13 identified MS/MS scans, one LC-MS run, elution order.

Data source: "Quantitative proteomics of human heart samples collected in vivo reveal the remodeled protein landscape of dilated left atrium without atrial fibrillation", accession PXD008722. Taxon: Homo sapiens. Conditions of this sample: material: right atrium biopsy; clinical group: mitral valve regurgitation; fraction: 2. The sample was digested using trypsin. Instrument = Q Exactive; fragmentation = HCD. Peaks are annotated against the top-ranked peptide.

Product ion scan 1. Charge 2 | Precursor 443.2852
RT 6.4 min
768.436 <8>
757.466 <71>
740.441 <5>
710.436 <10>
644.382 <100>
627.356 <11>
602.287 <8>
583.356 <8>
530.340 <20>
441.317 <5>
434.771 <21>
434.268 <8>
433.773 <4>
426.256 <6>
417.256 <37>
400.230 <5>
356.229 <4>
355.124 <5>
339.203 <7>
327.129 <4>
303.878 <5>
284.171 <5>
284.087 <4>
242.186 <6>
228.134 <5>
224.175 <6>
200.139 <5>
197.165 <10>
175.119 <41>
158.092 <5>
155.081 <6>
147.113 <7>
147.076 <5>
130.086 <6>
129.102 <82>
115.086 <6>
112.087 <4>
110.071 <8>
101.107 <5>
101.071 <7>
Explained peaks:
101.107 a1
112.087 Imm-R-NH3
158.092 y1-NH3
175.119 y1
200.139 internal-LN-CO
224.175 b2-H2O
228.134 internal-LN
242.186 b2
339.203 b3-NH3
356.229 b3
400.230 y4-NH3
417.256 y4
434.771 p-NH3^2
530.340 y5
583.356 b6
627.356 y6-NH3
644.382 y6
740.441 y7-NH3
757.466 y7
Ranking:
- KLNIGGKR: 0.99
Chemical formula: C38H72N14O10; Error: +0.3 ppm; Source protein: Ras-related protein Rab-21 (RAB21, Q9UL25); Species: Homo sapiens

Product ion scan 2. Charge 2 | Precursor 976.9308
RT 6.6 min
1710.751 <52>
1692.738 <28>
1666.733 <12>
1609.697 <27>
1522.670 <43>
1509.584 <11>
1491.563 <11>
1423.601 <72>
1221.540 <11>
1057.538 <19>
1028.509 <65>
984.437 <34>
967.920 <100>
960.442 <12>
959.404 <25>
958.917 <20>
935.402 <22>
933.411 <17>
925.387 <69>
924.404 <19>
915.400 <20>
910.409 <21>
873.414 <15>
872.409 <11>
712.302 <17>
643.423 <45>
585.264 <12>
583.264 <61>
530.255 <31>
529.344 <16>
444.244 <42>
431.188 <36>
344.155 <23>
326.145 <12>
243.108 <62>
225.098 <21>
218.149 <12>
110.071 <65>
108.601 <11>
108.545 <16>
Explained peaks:
110.071 Imm-H
225.098 y2-H2O
243.108 y2
326.145 y3-H2O
344.155 y3
431.188 y4
530.255 y5
712.302 b14^2
873.414 b8
915.400 b18-H2O^2
924.404 b18^2
960.442 b9
967.920 p-H2O^2
1221.540 b12
1423.601 b14
1522.670 b15
1609.697 b16
1692.738 b17-H2O
1710.751 b17
Ranking:
- RAQTTNSNSSSSSDVSTHS: 0.90
Chemical formula: C73H121N27O36; Error: +0.2 ppm; Source protein: CLIP-associating protein 1 (CLASP1, Q7Z460); Species: Homo sapiens

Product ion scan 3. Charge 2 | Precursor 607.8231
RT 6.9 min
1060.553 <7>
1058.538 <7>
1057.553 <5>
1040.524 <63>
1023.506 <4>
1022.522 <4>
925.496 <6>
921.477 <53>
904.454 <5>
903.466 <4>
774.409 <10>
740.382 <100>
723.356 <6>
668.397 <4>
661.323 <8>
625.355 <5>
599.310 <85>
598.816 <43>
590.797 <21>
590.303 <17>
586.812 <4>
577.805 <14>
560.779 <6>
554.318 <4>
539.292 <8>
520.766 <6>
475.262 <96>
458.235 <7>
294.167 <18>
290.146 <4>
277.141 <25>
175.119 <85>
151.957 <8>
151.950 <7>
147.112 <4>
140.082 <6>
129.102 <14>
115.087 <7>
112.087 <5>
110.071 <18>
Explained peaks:
110.071 Imm-H
112.087 Imm-R-NH3
175.119 y1
277.141 b2-NH3
290.146 y2
294.167 b2
458.235 y4-NH3
475.262 y4
520.766 b9^2
539.292 y9^2
554.318 b4
598.816 p-H2O^2
599.310 p-NH3^2
625.355 b5
661.323 y6
723.356 b6-NH3
740.382 b6
774.409 y7
903.466 y8-H2O
904.454 y8-NH3
921.477 y8
925.496 b8
1022.522 b9-H2O
1023.506 b9-NH3
1040.524 b9
1060.553 y9-NH3
Ranking:
- HRFIADGKDR: 0.99
Chemical formula: C52H83N19O15; Error: +0.0 ppm; Source protein: Titin (TTN, Q8WZ42); Species: Homo sapiens

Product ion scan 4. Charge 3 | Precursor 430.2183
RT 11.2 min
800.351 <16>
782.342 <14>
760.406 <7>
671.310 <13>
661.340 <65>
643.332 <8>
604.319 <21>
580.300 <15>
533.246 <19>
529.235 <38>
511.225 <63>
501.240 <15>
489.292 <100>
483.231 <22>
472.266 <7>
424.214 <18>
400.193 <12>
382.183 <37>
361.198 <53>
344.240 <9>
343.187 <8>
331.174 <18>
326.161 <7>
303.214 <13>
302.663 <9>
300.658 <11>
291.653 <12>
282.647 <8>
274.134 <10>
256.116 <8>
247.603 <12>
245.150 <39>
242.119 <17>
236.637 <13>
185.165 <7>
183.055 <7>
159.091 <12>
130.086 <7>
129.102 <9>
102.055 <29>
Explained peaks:
102.055 a1
129.102 y1-H2O
130.086 y1-NH3
159.091 Imm-W
236.637 y3-NH3^2
245.150 y3^2
256.116 b4-H2O^2
302.663 y4^2
303.214 y2
331.174 y5^2
343.187 internal-WR
382.183 b3-H2O
400.193 b3
424.214 p-H2O^3
472.266 y3-NH3
489.292 y3
501.240 a4
511.225 b4-H2O
529.235 b4
580.300 y9^2
604.319 y4
643.332 y5-H2O
661.340 y5
760.406 y6
782.342 b7-H2O
800.351 b7
Ranking:
- ENREVGDWRK: 0.99
Chemical formula: C54H85N19O18; Error: +0.8 ppm; Source protein: Troponin I, cardiac muscle (TNNI3, P19429); Species: Homo sapiens

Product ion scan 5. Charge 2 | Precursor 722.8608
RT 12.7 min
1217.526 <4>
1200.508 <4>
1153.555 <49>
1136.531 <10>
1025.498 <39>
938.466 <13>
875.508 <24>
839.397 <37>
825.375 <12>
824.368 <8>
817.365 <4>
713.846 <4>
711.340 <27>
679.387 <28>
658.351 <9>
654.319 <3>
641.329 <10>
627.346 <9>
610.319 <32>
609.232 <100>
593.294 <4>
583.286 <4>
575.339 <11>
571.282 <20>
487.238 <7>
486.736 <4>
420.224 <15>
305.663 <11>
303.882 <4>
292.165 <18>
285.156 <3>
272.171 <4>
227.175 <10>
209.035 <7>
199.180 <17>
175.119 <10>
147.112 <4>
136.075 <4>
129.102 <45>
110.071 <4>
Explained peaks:
136.075 Imm-Y
175.119 y1
285.156 internal-VQG
292.165 b2
420.224 b3
583.286 y5
641.329 y12^2
654.319 y6
711.340 y7
839.397 y8
938.466 y9
1025.498 y10
1136.531 y11-NH3
1153.555 y11
Ranking:
- YKQSVQGAGTSYR: 0.99
Chemical formula: C62H97N19O21; Error: -2.5 ppm; Source protein: CASP8 and FADD-like apoptosis regulator (CFLAR, O15519); Species: Homo sapiens

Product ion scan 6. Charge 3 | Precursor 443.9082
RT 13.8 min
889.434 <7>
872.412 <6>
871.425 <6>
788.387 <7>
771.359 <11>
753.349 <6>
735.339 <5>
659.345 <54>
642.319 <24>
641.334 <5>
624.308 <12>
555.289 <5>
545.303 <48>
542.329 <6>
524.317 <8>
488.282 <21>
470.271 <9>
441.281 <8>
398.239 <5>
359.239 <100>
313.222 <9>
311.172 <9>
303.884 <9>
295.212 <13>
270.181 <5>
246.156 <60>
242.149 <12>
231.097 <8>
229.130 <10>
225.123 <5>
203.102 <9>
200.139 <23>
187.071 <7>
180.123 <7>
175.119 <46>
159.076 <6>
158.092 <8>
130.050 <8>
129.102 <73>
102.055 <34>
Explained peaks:
102.055 Imm-E
158.092 y1-NH3
159.076 internal-GE-CO
175.119 y1
180.123 y3^2
187.071 internal-GE
200.139 b2
203.102 internal-TE-CO
229.130 y2-NH3
231.097 internal-TE
242.149 internal-LQ
246.156 y2
295.212 b3-H2O
313.222 b3
359.239 y3
441.281 b4
470.271 y4-H2O
488.282 y4
524.317 b5-H2O
542.329 b5
545.303 y5
641.334 y6-H2O
642.319 y6-NH3
659.345 y6
771.359 y7-NH3
788.387 y7
871.425 y8-H2O
872.412 y8-NH3
889.434 y8
Ranking:
- AKLQTENGELAR: 0.99
Chemical formula: C55H96N18O20; Error: -1.5 ppm; Source protein: Myosin-6 (MYH6, P13533); Species: Homo sapiens

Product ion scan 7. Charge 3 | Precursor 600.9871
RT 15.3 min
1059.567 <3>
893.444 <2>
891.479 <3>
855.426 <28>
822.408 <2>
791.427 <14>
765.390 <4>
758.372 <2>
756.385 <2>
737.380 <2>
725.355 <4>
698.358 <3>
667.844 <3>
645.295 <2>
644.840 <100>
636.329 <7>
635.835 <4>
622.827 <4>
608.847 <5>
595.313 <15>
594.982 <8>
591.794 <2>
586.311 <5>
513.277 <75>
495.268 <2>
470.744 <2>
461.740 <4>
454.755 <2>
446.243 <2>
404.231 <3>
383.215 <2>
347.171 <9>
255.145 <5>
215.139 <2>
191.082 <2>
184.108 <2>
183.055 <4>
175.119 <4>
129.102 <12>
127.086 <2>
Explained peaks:
127.086 a2
175.119 y1
184.108 a3
255.145 y2-NH3
404.231 b8^2
446.243 b9-NH3^2
454.755 b9^2
495.268 y5-H2O
513.277 y5
594.982 p-H2O^3
595.313 p-NH3^3
635.835 b13-H2O^2
636.329 b13-NH3^2
644.840 b13^2
667.844 y13^2
725.355 y7
737.380 y14-NH3^2
756.385 b16-H2O^2
765.390 b16^2
891.479 b9-NH3
893.444 y9
1059.567 b11-NH3
Ranking:
- GPGVRPSRTPAPDPGSPR: 0.90
Chemical formula: C76H125N27O24; Error: +0.2 ppm; Source protein: DnaJ homolog subfamily C member 30, mitochondrial (DNAJC30, Q96LL9); Species: Homo sapiens

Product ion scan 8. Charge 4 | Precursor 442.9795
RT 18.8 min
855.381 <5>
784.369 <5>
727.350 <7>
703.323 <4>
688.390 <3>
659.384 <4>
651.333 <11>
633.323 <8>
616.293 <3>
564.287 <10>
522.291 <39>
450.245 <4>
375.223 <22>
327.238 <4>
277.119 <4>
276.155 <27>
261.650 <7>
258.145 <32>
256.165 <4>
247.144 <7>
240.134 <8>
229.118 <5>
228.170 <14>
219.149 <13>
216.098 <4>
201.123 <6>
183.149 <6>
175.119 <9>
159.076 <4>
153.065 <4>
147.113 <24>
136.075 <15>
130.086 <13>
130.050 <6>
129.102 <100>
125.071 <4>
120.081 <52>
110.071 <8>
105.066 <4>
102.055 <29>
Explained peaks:
102.055 Imm-E
120.081 Imm-F
129.102 y1-H2O
130.086 y1-NH3
147.113 y1
201.123 internal-VE-CO
219.149 internal-FV-CO
228.170 b2
229.118 internal-VE
247.144 internal-FV
258.145 y2-H2O
261.650 y4^2
276.155 y2
277.119 internal-EF
327.238 b3
375.223 y3
522.291 y4
633.323 y5-H2O
651.333 y5
Ranking:
- VKVGKEDSSSTEFVEK: 0.90
Chemical formula: C76H125N19O29; Error: -0.1 ppm; Source protein: Sorting nexin-2 (SNX2, O60749); Species: Homo sapiens

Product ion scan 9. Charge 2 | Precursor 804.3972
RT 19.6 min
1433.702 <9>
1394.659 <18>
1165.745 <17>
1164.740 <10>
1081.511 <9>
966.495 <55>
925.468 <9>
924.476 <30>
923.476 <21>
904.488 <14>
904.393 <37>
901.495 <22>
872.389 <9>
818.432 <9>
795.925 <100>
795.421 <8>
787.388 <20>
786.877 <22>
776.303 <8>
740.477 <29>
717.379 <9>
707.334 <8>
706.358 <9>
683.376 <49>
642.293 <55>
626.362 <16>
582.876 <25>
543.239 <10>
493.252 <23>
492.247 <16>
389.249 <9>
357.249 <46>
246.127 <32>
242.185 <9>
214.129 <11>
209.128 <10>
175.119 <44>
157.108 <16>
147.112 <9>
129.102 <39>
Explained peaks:
157.108 y1-H2O
175.119 y1
214.129 b2
642.293 b7
966.495 y9
1394.659 y14
Ranking:
- GRGAANDSTQFTVAGR: 0.90
Chemical formula: C65H106N24O24; Error: -0.8 ppm; Source protein: Supervillin (SVIL, O95425); Species: Homo sapiens

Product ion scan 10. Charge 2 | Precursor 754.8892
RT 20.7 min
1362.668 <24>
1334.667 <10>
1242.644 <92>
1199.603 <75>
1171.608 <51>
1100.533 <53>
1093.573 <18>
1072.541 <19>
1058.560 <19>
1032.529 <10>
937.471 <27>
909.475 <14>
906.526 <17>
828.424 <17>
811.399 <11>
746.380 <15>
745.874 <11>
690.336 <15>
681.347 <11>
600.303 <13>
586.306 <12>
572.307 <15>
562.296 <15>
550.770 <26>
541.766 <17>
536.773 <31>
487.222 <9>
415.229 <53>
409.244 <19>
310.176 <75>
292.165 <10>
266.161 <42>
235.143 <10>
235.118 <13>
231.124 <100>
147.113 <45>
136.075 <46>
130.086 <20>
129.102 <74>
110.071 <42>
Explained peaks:
129.102 y1-H2O
130.086 y1-NH3
136.075 Imm-Y
147.113 y1
292.165 y2-H2O
310.176 y2
409.244 y3
541.766 b9-H2O^2
550.770 b9^2
572.307 y4
600.303 b10^2
746.380 p-NH3^2
909.475 a8
937.471 b8
1072.541 a9
1100.533 b9
1171.608 a10
1199.603 b10
1334.667 a11
1362.668 b11
Ranking:
- SRKESYSVYVYK: 0.90
Chemical formula: C69H105N17O21; Error: -2.2 ppm

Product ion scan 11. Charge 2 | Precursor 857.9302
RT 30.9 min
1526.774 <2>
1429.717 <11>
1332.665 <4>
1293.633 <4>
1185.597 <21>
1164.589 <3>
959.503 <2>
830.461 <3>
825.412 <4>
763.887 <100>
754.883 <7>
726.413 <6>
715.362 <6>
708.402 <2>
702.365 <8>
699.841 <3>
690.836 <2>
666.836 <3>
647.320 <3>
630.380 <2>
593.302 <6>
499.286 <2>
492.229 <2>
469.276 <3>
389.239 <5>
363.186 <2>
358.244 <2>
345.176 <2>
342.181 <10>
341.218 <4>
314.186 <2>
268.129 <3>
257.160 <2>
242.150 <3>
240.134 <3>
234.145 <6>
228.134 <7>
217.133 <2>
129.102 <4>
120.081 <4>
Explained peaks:
120.081 Imm-F
129.102 y1-H2O
234.145 y2
268.129 b3-H2O
342.181 internal-PPF
345.176 y3-H2O
363.186 y3
492.229 y4
593.302 y10^2
666.836 y11^2
702.365 y6
715.362 y12^2
754.883 y13-H2O^2
763.887 y13^2
830.461 y7
959.503 y8
1185.597 y10
1332.665 y11
1429.717 y12
1526.774 y13
Ranking:
- STPPFPEEKPLEESK: 0.99
Chemical formula: C77H119N17O27; Error: -0.2 ppm; Source protein: Cardiomyopathy-associated protein 5 (CMYA5, Q8N3K9); Species: Homo sapiens

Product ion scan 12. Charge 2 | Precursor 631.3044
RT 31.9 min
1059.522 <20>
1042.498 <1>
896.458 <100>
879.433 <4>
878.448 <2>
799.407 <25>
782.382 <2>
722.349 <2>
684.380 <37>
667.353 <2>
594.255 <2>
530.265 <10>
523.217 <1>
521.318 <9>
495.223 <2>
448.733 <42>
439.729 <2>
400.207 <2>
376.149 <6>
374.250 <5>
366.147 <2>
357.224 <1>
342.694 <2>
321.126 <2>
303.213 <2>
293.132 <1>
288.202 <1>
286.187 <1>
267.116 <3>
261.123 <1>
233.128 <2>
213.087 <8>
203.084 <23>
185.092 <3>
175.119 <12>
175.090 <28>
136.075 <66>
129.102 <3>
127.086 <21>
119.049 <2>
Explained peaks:
136.075 Imm-Y
175.090 a2
175.119 y1
185.092 internal-PD-CO
203.084 b2
213.087 internal-PD
233.128 internal-YP-CO
261.123 internal-YP
286.187 y2-NH3
303.213 y2
342.694 y5^2
357.224 y3-NH3
366.147 b3
374.250 y3
376.149 internal-YPD
400.207 y6^2
439.729 y7-H2O^2
448.733 y7^2
521.318 y4
523.217 internal-PDYF
530.265 y8^2
594.255 internal-PDYFA
667.353 y5-NH3
684.380 y5
722.349 internal-PDYFAK
782.382 y6-NH3
799.407 y6
878.448 y7-H2O
879.433 y7-NH3
896.458 y7
1042.498 y8-NH3
1059.522 y8
Ranking:
- AMYPDYFAKR: 0.99
Chemical formula: C59H84N14O15S; Error: -1.5 ppm; Source protein: NADH dehydrogenase [ubiquinone] 1 beta subcomplex subunit 9 (NDUFB9, Q9Y6M9); Species: Homo sapiens

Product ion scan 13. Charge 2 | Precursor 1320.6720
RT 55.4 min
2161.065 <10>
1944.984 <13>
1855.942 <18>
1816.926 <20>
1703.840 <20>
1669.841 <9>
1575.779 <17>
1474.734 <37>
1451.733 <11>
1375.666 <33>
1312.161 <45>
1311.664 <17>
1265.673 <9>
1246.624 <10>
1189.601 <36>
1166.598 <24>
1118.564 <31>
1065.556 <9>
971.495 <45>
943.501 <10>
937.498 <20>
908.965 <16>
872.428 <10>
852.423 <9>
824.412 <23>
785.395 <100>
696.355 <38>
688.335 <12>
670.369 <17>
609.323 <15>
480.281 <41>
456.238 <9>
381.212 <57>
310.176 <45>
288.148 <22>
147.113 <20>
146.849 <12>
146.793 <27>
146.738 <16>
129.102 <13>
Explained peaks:
129.102 y1-H2O
147.113 y1
288.148 b2
310.176 y2
381.212 y3
456.238 b4
480.281 y4
609.323 y5
670.369 b6
688.335 b13^2
696.355 y6
785.395 b7
824.412 y7
852.423 b16^2
872.428 b8
908.965 b17^2
937.498 y8
943.501 a9
971.495 b9
1065.556 y9
1118.564 b10
1166.598 y10
1189.601 b11
1246.624 b12
1265.673 y11
1311.664 p-H2O^2
1312.161 p-NH3^2
1375.666 b13
1451.733 y13
1474.734 b14
1575.779 b15
1669.841 y15
1703.840 b16
1816.926 b17
1855.942 y17
1944.984 b18
2161.065 b20
Ranking:
- RMPATIDSVFAGEVTQLQSEVAYK: 0.99
Chemical formula: C116H186N30O38S; Error: +1.1 ppm; Source protein: Nebulette (NEBL, O76041); Species: Homo sapiens